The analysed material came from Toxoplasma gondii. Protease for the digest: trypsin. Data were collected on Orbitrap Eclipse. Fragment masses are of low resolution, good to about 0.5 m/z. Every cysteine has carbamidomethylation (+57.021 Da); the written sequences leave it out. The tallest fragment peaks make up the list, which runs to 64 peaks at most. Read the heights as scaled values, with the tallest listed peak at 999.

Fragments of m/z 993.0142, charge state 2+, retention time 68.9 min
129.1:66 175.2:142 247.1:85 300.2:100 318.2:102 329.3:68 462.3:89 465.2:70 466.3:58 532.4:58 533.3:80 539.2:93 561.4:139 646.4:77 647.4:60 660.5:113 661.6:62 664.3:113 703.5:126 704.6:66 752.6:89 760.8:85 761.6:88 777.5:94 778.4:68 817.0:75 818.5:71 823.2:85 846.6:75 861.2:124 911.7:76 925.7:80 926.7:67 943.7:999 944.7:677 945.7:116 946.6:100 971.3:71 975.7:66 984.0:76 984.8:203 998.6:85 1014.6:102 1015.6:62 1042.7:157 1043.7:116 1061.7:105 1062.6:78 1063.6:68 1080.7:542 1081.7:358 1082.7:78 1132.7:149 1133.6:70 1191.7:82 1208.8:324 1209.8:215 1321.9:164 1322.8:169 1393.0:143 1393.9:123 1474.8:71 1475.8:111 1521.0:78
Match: YTAEQALQHPWVTTLAR
Assignment confidence: 99%
PTMs: none; Elemental formula: C90H137N25O26; Matched intensity: 64%; Bond coverage: 12 of 16; From protein: Calcium-dependent protein kinase 1 (CDPK2A, S8F5F3); Residues: 519-535; Taxon: Toxoplasma gondii; Stretches of unproven order: A3-E4, T13-A16
Peak annotations:
175.2	y1
561.4	y5
660.5	y6
846.6	y7
943.7	y8
1080.7	y9
1208.8	y10
1321.9	y11
1393.0	y12
1521.0	y13
861.2	y15++
911.7	y16++
465.2	b4
664.3	b6
777.5	b7
1042.7	b9
925.7	y8-H2O
1191.7	y10-NH3
247.1	b2-H2O
318.2	b3-H2O
646.4	b6-H2O
1014.6	a9
944.7	y8 iso1
1043.7	b9 iso1
1081.7	y9 iso1
1209.8	y10 iso1
1322.8	y11 iso1
1393.9	y12 iso1